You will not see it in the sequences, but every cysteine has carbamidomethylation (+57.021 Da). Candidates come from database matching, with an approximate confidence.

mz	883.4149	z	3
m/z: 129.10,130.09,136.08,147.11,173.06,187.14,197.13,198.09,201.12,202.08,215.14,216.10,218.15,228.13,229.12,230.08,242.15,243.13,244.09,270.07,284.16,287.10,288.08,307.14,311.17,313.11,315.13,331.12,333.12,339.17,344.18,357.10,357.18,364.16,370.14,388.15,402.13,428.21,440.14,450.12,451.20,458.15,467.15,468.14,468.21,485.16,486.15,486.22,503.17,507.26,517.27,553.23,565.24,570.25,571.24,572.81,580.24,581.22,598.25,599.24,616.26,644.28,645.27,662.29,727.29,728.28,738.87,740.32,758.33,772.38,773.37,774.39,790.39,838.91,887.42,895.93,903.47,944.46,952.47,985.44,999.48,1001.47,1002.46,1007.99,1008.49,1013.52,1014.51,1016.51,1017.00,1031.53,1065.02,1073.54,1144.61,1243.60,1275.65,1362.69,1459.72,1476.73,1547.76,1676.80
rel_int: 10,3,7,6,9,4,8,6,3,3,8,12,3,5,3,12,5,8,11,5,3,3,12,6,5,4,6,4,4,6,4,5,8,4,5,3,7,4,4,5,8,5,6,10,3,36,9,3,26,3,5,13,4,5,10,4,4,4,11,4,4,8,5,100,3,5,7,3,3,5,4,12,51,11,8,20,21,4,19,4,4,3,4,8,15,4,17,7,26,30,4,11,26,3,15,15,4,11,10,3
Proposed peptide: DGDNTIELNEANSMIQIKPNSGCK - 99%
Mods: only the fixed ones | Molecular formula: C107H178N32O42S2 | Matched intensity: 84% | Backbone bonds with an ion: 22 of 23 | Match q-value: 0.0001 | Order not fixed by the main ion series: D1-G2
Fragment assignments:
  662.29 y6
  790.39 y7
  485.16 b5-H2O
  1031.53 y9
  503.17 b5
  1144.61 y10
  1017.00 y18^2
  903.47 y8
  895.93 y16^2
  952.47 y17^2
  1014.51 y9-NH3
  1008.49 y18-NH3^2
  1275.65 y11
  1362.69 y12
  230.08 int(DN)
  216.10 int(NT)
  288.08 b3
  774.39 y14^2
  1476.73 y13
  244.09 int(NE)
  838.91 y15^2
  1073.54 y19^2
  598.25 b6-H2O
  129.10 y1-H2O
  1547.76 y14
  173.06 b2
  486.15 b5-NH3
  215.14 int(TI)
  357.18 int(ELN)
  644.28 y6-H2O
  887.42 y16-NH3^2
  243.13 int(IE)
  1007.99 y18-H2O^2
  451.20 y4
  197.13 int(TI-H2O)
  738.87 y13^2
  402.13 b4
  315.13 int(NEA)
  147.11 y1
  198.09 int(NT-H2O)
  307.14 y2
  339.17 int(ELN-H2O)
  728.28 b7-NH3
  228.13 int(LN)
  242.15 int(IQ)
  772.38 y7-H2O
  270.07 b3-H2O
  645.27 y6-NH3
  313.11 int(DNT-H2O)
  1013.52 y9-H2O
  364.16 y3
  187.14 int(TI-CO)
  565.24 y5
  599.24 b6-NH3
  1065.02 y19-NH3^2
  333.12 int(NSM)
  616.26 b6
  331.12 int(DNT)
  572.81 y10^2
  344.18 int(TIE)
  428.21 int(LNEA)
  486.22 int(ELNE)
  1676.80 y15
  727.29 b7-H2O
  507.26 y9-H2O^2
  388.15 int(GDNT)
  202.08 int(NS)
  287.10 int(GDN)
  130.09 y1-NH3

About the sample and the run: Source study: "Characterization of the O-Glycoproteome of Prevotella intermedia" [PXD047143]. Sample origin: Prevotella intermedia ATCC 25611 = DSM 20706. The sample: strain: ATCC 25611. Digest: trypsin. Measurements were performed with Orbitrap Fusion Lumos as the instrument.